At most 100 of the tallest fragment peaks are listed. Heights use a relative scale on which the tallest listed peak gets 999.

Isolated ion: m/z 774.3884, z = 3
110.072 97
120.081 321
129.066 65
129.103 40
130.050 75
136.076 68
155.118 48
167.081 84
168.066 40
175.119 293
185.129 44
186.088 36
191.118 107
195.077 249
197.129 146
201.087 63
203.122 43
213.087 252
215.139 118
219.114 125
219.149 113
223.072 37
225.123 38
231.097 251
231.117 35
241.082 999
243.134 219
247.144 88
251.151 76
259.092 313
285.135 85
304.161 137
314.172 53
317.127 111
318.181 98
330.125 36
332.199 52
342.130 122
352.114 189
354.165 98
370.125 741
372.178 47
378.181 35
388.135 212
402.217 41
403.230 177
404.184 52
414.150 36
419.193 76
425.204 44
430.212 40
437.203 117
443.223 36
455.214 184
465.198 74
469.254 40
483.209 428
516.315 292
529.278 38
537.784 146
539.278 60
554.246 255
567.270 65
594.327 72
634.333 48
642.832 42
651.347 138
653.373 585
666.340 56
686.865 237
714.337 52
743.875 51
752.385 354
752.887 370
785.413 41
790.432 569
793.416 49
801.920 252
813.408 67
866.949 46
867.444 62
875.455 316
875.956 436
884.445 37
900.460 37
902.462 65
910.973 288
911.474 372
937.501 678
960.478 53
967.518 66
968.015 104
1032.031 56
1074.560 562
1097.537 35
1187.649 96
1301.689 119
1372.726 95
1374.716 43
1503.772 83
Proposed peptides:
1) EEELAFVMANLHFHHLVER (firm)
Modified residues: none
Formula: C105H157N29O29S
Theoretical neutral mass: 2320.1423 Da
Precursor mass error: +0.5 ppm
Species: Homo sapiens
Observed mass: 2320.143 Da
Interpreted peaks:
  110.072 imm. H
  120.081 imm. F
  175.119 y1
  185.129 int. LA
  186.088 int. AN
  191.118 int. AF-CO
  203.122 int. VM-CO
  215.139 int. EL-CO
  219.114 int. AF
  219.149 int. FV-CO
  225.123 int. EL-H2O
  231.097 a2
  231.117 int. VM
  241.082 b2-H2O
  243.134 int. EL
  247.144 int. FV
  251.151 int. LH
  259.092 b2
  285.135 int. HF
  304.161 y2
  314.172 int. ELA
  317.127 int. MAN
  318.181 y5-H2O^2
  332.199 int. LAF
  354.165 int. EEL-H2O
  370.125 b3-H2O
  372.178 int. EEL
  388.135 b3
  403.230 y3
  430.212 int. MANL
  469.254 y7^2
  483.209 b4-H2O
  516.315 y4
  537.784 y8^2
  554.246 b5-H2O
  594.327 y9^2
  642.832 y10-NH3^2
  651.347 y10^2
  653.373 y5
  686.865 y11^2
  743.875 y12-NH3^2
  752.385 y12^2
  752.887 y12^2 iso1
  790.432 y6
  801.920 y13^2
  866.949 y14-NH3^2
  867.444 y14-NH3^2 iso1
  875.455 y14^2
  875.956 y14^2 iso1
  902.462 y15-NH3^2
  910.973 y15^2
  911.474 y15^2 iso1
  937.501 y7
  967.518 y16^2
  968.015 y16^2 iso1
  1032.031 y17^2
  1074.560 y8
  1187.649 y9
  1301.689 y10
  1372.726 y11
  1503.772 y12

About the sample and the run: The biological material was derived from Homo sapiens. Enzyme: trypsin. Fragmentation | HCD.